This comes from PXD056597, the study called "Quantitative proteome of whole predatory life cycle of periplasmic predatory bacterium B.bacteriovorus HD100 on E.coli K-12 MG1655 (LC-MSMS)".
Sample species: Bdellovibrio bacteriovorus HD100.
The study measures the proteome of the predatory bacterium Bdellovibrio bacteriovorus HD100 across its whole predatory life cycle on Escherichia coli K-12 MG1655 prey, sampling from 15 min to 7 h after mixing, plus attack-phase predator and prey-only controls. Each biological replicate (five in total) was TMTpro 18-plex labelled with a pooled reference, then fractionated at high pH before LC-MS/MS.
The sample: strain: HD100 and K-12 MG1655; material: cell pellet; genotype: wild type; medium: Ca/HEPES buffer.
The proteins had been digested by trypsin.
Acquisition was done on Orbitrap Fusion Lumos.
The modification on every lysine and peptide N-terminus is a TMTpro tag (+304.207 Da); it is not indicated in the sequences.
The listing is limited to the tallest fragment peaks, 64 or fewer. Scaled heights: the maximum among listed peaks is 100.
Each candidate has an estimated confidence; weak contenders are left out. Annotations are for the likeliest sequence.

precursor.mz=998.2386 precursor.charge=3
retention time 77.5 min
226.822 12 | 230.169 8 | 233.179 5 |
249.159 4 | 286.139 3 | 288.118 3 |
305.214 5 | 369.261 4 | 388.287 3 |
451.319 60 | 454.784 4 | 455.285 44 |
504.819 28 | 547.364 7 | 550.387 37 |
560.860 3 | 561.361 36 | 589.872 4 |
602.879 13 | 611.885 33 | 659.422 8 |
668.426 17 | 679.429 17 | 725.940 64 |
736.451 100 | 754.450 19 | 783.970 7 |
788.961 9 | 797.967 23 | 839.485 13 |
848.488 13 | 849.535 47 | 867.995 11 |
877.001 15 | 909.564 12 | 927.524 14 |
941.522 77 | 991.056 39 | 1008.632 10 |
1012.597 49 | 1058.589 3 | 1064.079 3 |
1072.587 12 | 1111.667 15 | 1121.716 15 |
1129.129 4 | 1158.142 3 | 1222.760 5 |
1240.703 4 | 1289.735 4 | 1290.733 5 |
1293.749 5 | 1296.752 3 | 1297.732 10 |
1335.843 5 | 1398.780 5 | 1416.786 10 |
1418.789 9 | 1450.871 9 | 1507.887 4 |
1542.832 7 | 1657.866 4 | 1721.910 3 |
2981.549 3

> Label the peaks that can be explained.
286.139 → internal-LDG
288.118 → internal-TGE
305.214 → intact tag
369.261 → b1^2
451.319 → y1
455.285 → b3^2
504.819 → b4^2
550.387 → y2
561.361 → b5^2
602.879 → b6-18^2
611.885 → b6^2
659.422 → b7-18^2
668.426 → b7^2
679.429 → y3
725.940 → b8^2
736.451 → y4
754.450 → b9^2
788.961 → b10-18^2
797.967 → b10^2
839.485 → b11-18^2
848.488 → b11^2
849.535 → y5
867.995 → b12-18^2
877.001 → b12^2
909.564 → b3
941.522 → b13^2
991.056 → b14^2
1008.632 → b4
1012.597 → y6
1064.079 → b15-17^2
1072.587 → b15^2
1111.667 → y7
1121.716 → b5
1129.129 → b16^2
1222.760 → b6
1240.703 → y8
1297.732 → y9
1335.843 → b7
1398.780 → y10
1450.871 → b8
1507.887 → b9
1542.832 → y12
1657.866 → y13

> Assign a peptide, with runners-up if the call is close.
KGDVITLDGSTGEVYLGEVK
Probability: 99%

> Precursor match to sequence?
A theoretical m/z of 998.2389 puts the error at -0.3 ppm.

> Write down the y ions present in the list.
y1, y2, y3, y4, y5, y6, y7, y8, y9, y10, y12 and y13.

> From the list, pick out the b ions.
b1, b3, b4, b5, b6, b7, b8, b9, b10, b11, b12, b13, b14, b15 and b16.

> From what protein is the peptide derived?
Pyruvate, phosphate dikinase (ppdK, Q6MNT6), residues 519 to 538.